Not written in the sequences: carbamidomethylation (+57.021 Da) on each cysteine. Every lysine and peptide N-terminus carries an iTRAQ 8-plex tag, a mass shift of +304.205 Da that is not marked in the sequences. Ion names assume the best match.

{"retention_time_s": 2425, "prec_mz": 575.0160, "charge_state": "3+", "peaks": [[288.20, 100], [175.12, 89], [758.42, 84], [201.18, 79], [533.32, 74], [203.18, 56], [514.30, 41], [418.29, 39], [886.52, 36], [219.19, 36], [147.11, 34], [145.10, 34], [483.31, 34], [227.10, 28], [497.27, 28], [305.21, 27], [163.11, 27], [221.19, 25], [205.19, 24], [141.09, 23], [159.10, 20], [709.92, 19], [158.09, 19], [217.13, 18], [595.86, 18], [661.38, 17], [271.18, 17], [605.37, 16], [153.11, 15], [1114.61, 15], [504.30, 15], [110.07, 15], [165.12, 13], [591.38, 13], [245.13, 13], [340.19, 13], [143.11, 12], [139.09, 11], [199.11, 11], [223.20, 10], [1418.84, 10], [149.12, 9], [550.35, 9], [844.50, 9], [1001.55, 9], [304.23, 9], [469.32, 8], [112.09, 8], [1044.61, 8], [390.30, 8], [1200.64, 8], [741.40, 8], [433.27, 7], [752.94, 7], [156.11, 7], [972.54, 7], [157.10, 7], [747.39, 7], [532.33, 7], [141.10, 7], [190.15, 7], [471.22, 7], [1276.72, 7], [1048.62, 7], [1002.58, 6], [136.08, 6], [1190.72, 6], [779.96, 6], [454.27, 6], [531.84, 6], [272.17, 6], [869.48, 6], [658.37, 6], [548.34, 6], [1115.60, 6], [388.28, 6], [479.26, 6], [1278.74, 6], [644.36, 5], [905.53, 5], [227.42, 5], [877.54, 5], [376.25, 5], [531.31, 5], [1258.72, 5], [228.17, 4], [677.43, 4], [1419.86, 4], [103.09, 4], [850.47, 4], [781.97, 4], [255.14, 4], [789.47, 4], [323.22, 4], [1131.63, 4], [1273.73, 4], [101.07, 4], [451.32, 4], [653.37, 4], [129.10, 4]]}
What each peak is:
175.12,y1 +R
288.20,y2 +L
514.30,y4 +PE
661.38,y5 +F
758.42,y6 +P
1190.72,y7 +K
595.86,y7++
653.37,y8++ +D
418.29,b1 +L
533.32,b2 +D
483.31,b3++ +K
531.84,b4++ +P
605.37,b5++ +F
158.09,y1-NH3
271.18,y2-NH3
497.27,y4-NH3
741.40,y6-NH3
1418.84,b7-NH3
709.92,b7-NH3++
390.30,a1
199.11,PE-CO internal
217.13,PF-CO internal
227.10,PE internal
245.13,PF internal
340.19,PEL internal
471.22,PFPE internal
677.43,KPF internal
112.09,imm(R-NH3)
Call: LDKPFPELR
Estimated probability: 0.99
Cleavages seen: 7 of 8
Neutral mass: 1722.026 Da

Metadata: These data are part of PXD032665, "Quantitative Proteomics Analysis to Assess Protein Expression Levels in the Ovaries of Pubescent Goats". The sample originates from Capra hircus. Recorded for this sample: strain: Anhui white goat; material: ovary; itraq mix: prepubertal and pubertal ovaries. The proteins underwent trypsin digestion. The instrument in this experiment was Q Exactive HF.